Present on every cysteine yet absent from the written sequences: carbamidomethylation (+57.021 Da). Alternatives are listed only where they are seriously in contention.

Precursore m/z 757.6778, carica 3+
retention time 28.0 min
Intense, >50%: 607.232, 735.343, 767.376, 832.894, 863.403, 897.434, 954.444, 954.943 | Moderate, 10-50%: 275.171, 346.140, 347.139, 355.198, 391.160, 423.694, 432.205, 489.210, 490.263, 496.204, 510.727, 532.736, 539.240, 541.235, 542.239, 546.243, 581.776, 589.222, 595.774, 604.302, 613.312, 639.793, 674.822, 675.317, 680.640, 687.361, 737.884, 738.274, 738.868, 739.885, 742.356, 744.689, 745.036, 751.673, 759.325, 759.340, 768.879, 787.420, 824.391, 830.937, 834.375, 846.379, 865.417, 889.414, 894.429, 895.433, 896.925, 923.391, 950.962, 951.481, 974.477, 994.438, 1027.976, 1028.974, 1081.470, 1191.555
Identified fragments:
275.17	y(3) +GAK
490.26	y(5) +SQ
604.30	y(6) +N
735.34	y(7) +M
863.40	y(8) +Q
432.21	y(8) 2+
994.44	y(9) +M
1081.47	y(10) +S
541.24	y(10) 2+
674.82	y(13) 2+ +PAV
738.87	y(14) 2+ +K
767.38	y(15) 2+ +G
832.89	y(16) 2+ +M
896.93	y(17) 2+ +Q
954.44	y(18) 2+ +D
1027.98	y(19) 2+ +F
607.23	b(5)
738.27	b(6) +M
923.39	b(8) +GK
510.73	b(9) 2+ +P
546.24	b(10) 2+ +A
595.77	b(11) 2+ +V
834.38	b(15) 2+
846.38	y(8)-NH3
423.69	y(8)-NH3 2+
489.21	y(9)-NH3 2+
532.74	y(10)-NH3 2+
581.78	y(11)-H2O 2+
824.39	y(16)-NH3 2+
346.14	b(3)-H2O
589.22	b(5)-H2O
751.67	parent-H2O 3+
347.14	int(SMQ)
355.20	int(PAVS)
391.16	int(FDQ)
675.32	y(13) 2+ M+1
954.94	y(18) 2+ M+1
Best hit: DTFDQMGKPAVSMQMNSQGAK
Probability: 0.99
Mods: none | Molecular formula: C93H151N27O33S3 | Precursor mass error: -0.6 ppm | Explained intensity: 67% | Protein: Multifunctional fusion protein (secD, A0ABY0LKE6) | Measured neutral mass: 2270.012 Da | Order not shown by the fragments: D1-T2, S17-Q18, G19-K21

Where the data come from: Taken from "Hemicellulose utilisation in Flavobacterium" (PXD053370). The sample is from Flavobacterium sp. F52. Whole-cell proteomics of Flavobacterium strains grown on xyloglucan versus glucose as sole carbon source to identify the machinery for xyloglucan utilisation. Triplicate cultures were compared by label-free quantification, revealing an induced polysaccharide utilisation locus (XyGUL). Sample conditions: strain: DSM2064 (UW101); material: whole cells; medium: minimal A medium with xyloglucan. The proteins had been digested by trypsin. Acquisition instrument: Orbitrap Fusion.